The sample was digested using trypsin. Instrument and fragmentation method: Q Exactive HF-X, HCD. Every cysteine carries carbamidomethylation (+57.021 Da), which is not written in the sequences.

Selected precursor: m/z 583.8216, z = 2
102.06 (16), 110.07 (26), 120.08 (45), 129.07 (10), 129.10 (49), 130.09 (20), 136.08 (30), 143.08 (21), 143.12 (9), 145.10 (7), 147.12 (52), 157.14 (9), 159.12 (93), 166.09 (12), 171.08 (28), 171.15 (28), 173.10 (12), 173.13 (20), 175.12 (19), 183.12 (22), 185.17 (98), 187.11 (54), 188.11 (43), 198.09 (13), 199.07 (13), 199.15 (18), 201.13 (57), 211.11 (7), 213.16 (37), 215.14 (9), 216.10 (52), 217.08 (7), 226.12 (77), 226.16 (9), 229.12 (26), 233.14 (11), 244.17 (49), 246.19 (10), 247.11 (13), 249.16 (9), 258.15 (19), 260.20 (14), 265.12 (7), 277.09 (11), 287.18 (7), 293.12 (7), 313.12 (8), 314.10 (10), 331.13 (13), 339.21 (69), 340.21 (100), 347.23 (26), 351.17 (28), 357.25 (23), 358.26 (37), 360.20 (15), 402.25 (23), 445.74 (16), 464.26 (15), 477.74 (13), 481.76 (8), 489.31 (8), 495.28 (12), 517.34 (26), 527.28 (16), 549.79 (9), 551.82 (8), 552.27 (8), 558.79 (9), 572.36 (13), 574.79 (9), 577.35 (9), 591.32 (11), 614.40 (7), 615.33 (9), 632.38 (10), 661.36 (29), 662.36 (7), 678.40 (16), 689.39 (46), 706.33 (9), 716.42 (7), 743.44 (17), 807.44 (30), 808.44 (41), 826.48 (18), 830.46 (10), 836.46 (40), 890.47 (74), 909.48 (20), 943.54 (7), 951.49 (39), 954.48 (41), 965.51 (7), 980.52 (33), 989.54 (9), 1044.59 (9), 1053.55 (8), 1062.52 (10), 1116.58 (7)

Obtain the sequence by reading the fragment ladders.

The precursor sits at m/z 583.8216 with charge 2+, so the neutral mass is 1165.629 Da.

y fragments, read from the C-terminus, starting with one water and one proton (19.018):
y1 147.12: +128.10 = K
y3 351.17: +204.05 = a gap that fits G + M(+15.99) (order open)
y4 464.26: +113.09 = L/I
y5 577.35: +113.09 = L/I
y6 678.40: +101.05 = T
y7 807.44: +129.04 = E
y8 954.48: +147.04 = M(+15.99)
y9 1053.55: +99.07 = V
Gap from the last y ion to MH+: 113.09 = L/I

b ions read from the N-terminal end; the starting point is a proton (1.007):
b2 213.16: +212.15 = a gap that fits L/I + V (order open)
b3 360.20: +147.04 = M(+15.99)

Combined: LVM(+15.99)ETLL[204.05]K. These steps give only the mass of each gap. L is written for L/I.

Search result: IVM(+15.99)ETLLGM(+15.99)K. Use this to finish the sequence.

204.05: GM(+15.99), 204.057 by calculation
Peptide mass: 1165.609 Da (calculated).

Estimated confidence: 99%
Annotation: a(2) (185.17), y(1) (147.12), y(1)-H2O (129.10), y(8) (954.48), b(2) (213.16), y(7) (807.44), y(6)-NH3 (661.36), y(3) (351.17), y(1)-NH3 (130.09), y(7)-CH4SO (743.44), imm E (102.06), y(9)++ (527.28), y(8)-CH4SO++ (445.74), y(6) (678.40), y(4) (464.26), b(3) (360.20), y(8)++ (477.74), y(9)-CH4SO++ (495.28), y(5) (577.35), y(9) (1053.55), precursor-CH4SO++ (551.82), y(3)-CH4SO (287.18), y(6)-CH4SO (614.40)
Another precursor seems to contribute: SVATFGDSAALK [z=2] - b(2) (187.11), b(3) (258.15), y(2) (260.20), y(5) (489.31), y(8) (808.44), y(9) (909.48), y(10) (980.52)